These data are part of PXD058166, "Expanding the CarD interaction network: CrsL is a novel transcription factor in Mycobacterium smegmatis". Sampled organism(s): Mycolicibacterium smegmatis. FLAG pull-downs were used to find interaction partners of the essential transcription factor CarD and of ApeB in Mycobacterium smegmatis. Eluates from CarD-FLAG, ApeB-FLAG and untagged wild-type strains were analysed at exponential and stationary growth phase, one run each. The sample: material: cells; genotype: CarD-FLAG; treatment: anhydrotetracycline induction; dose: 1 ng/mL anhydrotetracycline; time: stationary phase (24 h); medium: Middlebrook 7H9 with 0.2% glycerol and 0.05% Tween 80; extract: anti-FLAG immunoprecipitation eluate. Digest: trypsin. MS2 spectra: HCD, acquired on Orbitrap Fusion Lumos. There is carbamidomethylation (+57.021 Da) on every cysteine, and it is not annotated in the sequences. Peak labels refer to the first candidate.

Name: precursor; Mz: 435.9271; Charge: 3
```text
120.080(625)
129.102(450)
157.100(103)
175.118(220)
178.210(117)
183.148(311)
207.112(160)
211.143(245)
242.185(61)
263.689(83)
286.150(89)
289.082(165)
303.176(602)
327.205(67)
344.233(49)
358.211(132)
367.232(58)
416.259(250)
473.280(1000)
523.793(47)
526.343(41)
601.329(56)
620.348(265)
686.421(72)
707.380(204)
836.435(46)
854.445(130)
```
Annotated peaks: 473.280 y5 | 120.080 immonium F | 303.176 y3 | 183.148 int(PL-CO) | 620.348 y6 | 416.259 y4 | 211.143 int(PL) | 175.118 y1 | 707.380 y7 | 358.211 int(PLF) | 854.445 y8 | 286.150 y3-NH3 | 686.421 b6 | 242.185 b2 | 523.793 y10-H2O^2 | 836.435 y8-H2O
Assignment: LKPLFSFGLGAR [99%]
Mods: none; Calculated mass: 1304.7605 Da; Mass error: -0.8 ppm; Intensity explained: 76%; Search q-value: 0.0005; Taxon: Mycolicibacterium smegmatis; Observed mass: 1304.759 Da